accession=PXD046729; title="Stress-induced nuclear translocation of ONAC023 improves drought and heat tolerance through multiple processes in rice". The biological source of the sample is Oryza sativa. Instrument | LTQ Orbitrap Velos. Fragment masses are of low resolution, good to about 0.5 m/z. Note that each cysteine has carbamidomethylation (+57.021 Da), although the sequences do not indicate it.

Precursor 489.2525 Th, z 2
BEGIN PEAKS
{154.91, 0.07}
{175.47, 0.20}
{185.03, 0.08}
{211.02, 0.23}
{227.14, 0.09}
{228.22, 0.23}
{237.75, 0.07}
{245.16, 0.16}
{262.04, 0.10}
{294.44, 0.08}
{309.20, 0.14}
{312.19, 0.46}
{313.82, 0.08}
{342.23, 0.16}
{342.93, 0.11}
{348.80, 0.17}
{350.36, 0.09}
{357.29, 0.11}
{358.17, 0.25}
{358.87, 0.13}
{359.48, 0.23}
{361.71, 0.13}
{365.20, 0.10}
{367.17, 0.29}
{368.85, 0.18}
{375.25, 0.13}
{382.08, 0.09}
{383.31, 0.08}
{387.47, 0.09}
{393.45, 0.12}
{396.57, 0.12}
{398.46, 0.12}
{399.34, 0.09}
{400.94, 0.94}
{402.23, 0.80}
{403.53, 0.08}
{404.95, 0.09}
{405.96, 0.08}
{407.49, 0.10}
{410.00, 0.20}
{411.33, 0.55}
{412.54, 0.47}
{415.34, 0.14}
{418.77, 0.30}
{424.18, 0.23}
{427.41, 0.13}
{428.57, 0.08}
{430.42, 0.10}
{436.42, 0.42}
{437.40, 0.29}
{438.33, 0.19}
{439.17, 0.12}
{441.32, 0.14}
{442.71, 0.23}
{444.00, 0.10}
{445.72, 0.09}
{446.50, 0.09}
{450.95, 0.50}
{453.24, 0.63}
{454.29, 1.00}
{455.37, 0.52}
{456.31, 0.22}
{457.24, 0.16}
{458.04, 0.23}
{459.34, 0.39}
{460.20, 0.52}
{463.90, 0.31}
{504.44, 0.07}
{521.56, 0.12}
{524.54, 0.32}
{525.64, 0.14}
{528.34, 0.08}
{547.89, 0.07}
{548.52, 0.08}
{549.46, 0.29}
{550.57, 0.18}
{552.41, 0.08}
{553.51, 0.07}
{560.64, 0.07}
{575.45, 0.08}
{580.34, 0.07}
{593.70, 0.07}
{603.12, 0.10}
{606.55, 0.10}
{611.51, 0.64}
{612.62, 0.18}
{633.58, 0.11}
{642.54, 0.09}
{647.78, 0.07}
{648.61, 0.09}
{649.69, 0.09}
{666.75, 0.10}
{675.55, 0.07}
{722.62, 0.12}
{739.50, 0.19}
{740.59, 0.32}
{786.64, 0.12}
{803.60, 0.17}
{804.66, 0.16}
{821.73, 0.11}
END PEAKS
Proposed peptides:
- RLPSAPT[Phospho]R - 0.80
Measured neutral mass: 976.490 Da
Interpreted peaks:
453.24 → y3
524.54 → y4
611.51 → y5
411.33 → y7++
367.17 → b3
454.29 → b4
525.64 → y4 iso1
612.62 → y5 iso1